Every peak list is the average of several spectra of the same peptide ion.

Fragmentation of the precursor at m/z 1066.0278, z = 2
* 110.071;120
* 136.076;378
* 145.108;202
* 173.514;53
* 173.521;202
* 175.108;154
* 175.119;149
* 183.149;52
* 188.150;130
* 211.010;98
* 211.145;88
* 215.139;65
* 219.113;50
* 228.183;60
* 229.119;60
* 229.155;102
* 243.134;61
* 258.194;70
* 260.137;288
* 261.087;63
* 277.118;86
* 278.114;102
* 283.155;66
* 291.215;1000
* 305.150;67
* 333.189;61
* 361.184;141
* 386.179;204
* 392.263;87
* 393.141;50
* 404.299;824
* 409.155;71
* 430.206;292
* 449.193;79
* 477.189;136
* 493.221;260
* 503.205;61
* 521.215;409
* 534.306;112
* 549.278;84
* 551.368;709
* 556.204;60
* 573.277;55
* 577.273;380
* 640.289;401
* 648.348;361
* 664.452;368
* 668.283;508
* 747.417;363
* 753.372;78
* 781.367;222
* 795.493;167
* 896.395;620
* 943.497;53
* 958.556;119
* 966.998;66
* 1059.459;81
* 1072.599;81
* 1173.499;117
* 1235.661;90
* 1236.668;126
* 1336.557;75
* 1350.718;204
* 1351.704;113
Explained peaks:
  291.215 y1
  404.299 y2
  551.368 y3
  664.452 y4
  795.493 y5
  958.556 y6
  1072.599 y7
  1235.661 y8
  260.137 b1
  361.184 b2
  521.215 b3
  668.283 b4
  781.367 b5
  896.395 b6
  1059.459 b7
  1173.499 b8
  1336.557 b9
  503.205 b3-H2O
  333.189 a2
  493.221 a3
  640.289 a4
  753.372 a5
  229.119 LD internal
  278.114 YN internal
  393.141 DYN internal
  409.155 TC[Carbamidomethyl]F internal
  556.204 DYNY internal
  136.076 immonium Y
  145.108 cleaved tag
  1236.668 y8+i
Rank 1: [iTRAQ4plex]-DTC[Carbamidomethyl]FLDYNYMLFLK[iTRAQ4plex] 0.99
Mods: an iTRAQ 4-plex tag on the N-terminus, carbamidomethylation on C3 and an iTRAQ 4-plex tag on K14
Chemical formula: C94[13C]6H147N19[15N]2O26S2
Theoretical neutral mass: 2130.0410 Da
Share of listed intensity explained: 64%
Order taken from the database: none

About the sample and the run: Sampled organism(s): Plasmodium falciparum. The peptide ions were fragmented by HCD.